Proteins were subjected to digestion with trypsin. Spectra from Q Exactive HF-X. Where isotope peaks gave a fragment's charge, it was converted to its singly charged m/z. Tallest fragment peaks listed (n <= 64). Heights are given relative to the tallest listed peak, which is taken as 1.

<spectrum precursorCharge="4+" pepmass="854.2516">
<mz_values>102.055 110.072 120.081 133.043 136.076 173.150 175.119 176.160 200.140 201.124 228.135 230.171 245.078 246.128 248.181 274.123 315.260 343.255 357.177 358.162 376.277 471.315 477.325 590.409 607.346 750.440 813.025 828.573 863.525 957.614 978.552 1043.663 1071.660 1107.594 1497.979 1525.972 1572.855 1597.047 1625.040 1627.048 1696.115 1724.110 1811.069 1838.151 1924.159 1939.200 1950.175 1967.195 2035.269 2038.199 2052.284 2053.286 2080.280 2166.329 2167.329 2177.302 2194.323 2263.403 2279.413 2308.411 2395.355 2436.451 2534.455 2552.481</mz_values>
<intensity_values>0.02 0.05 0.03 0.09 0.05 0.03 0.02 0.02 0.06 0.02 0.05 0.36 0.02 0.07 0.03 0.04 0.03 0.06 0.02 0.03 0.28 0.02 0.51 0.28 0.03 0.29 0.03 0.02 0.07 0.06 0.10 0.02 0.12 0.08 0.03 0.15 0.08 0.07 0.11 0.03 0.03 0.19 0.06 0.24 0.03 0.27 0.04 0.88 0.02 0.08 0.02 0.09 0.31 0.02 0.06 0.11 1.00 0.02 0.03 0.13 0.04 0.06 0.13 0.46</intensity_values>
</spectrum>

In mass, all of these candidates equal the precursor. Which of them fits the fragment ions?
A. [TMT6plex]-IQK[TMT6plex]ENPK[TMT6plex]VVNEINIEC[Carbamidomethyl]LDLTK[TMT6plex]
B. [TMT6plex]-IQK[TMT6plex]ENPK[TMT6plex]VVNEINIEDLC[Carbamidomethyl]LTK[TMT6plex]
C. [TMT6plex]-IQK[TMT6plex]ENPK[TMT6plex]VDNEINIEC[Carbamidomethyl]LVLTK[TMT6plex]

[TMT6plex]-IQK[TMT6plex]ENPK[TMT6plex]VVNEINIEDLC[Carbamidomethyl]LTK[TMT6plex], labeled B. Count the b and y ions that match: 19 for A, 21 for B and 11 for C.

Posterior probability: 0.99
Interpreted peaks: 376.277 (y1), 477.325 (y2), 590.409 (y3), 750.440 (y4), 863.525 (y5), 978.552 (y6), 1107.594 (y7), 343.255 (b1), 471.315 (b2), 828.573 (b3), 957.614 (b4), 1071.660 (b5), 1525.972 (b7), 1625.040 (b8), 813.025 (b8^2), 1724.110 (b9), 1838.151 (b10), 1967.195 (b11), 2080.280 (b12), 2194.323 (b13), 2436.451 (b15), 1950.175 (b11-17), 2177.302 (b13-17), 2534.455 (b16-17), 315.260 (a1), 1043.663 (a5), 1497.979 (a7), 1597.047 (a8), 1696.115 (a9), 1939.200 (a11), 2052.284 (a12), 2166.329 (a13), 200.140 (internal IN-28), 228.135 (internal IN), 245.078 (internal ED), 246.128 (internal LC[Carbamidomethyl]-28), 274.123 (internal LC[Carbamidomethyl]), 357.177 (internal NEI), 358.162 (internal IED), 102.055 (immonium E), 133.043 (immonium C(cam)), 230.171 (whole tag), 2167.329 (a13 isotope)